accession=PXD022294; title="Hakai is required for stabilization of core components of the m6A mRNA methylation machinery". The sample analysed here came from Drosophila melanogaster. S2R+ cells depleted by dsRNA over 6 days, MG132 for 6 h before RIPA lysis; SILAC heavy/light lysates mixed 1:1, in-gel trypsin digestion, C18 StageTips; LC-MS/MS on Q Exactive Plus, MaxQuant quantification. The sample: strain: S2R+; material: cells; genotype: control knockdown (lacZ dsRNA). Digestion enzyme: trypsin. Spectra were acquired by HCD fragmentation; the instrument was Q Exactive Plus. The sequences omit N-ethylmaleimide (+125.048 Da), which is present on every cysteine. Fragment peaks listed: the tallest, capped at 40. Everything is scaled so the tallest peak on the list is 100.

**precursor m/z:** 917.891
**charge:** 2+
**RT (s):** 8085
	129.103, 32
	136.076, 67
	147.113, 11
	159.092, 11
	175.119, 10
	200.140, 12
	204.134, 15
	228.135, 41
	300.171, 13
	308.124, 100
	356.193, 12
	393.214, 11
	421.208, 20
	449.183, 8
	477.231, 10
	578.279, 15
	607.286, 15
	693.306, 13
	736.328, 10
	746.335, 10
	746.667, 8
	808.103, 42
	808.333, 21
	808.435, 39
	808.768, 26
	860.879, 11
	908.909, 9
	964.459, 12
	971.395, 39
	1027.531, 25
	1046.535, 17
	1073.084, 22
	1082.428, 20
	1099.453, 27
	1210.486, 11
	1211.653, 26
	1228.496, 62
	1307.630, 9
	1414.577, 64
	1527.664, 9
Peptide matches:
1. SGYLWEQYDDTSGEGK, probability 0.99
PTMs: none; Explained intensity: 64%
Marked peaks:
mz,ion
147.113,y_1
204.134,y_2
477.231,y_5
578.279,y_6
693.306,y_7
808.333,y_8
971.395,y_9
1099.453,y_10
1228.496,y_11
1414.577,y_12
1527.664,y_13
308.124,b_3
421.208,b_4
607.286,b_5
736.328,b_6
129.103,y_1-H2O
1082.428,y_10-NH3
1210.486,y_11-H2O
393.214,a_4
300.171,int. LW
136.076,imm. Y
159.092,imm. W